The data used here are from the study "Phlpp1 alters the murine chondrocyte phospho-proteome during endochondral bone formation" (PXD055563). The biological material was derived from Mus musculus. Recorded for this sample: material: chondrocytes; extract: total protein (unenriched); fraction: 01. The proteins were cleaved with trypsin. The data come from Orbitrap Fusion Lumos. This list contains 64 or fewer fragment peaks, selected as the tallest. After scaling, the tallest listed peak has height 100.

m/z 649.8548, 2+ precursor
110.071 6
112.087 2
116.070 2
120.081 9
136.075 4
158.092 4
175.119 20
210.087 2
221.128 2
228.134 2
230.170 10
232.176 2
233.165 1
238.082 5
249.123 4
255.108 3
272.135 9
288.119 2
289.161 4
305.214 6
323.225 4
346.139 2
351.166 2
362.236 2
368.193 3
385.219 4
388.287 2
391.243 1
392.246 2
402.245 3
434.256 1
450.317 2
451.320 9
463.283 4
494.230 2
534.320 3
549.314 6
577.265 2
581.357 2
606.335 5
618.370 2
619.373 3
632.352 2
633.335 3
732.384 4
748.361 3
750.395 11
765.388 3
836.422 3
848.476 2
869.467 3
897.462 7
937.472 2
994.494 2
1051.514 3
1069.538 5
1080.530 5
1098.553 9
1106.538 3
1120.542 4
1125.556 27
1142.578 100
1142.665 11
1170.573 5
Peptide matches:
  (+304.21)-GTADTFLNR (0.99)
Chemical formula: C50[13C]7H92N14[15N]2O18
Monoisotopic mass: 1297.6951 Da
Mass error: -0.0 ppm
Cleavages seen: 7 of 8
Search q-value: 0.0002
From protein: Phosphatidylserine lipase ABHD16A (Abhd16a, Q9Z1Q2)
Location: 191-199
Organism: Mus musculus
Neutral mass: 1297.695 Da
Stretches of unproven order: D4-T5
Peak assignments:
Imm-R-NH3	112.087
Imm-F	120.081
y1-NH3	158.092
y1	175.119
y2-NH3	272.135
TAD internal	288.119
y2	289.161
tag ion	305.214
b1	362.236
y3-NH3	385.219
y3	402.245
b2	463.283
b3	534.320
y4	549.314
y5-H2O	632.352
y5-NH3	633.335
b5-H2O	732.384
y6-NH3	748.361
b5	750.395
y6	765.388
y7	836.422
a6	869.467
b6	897.462
y8	937.472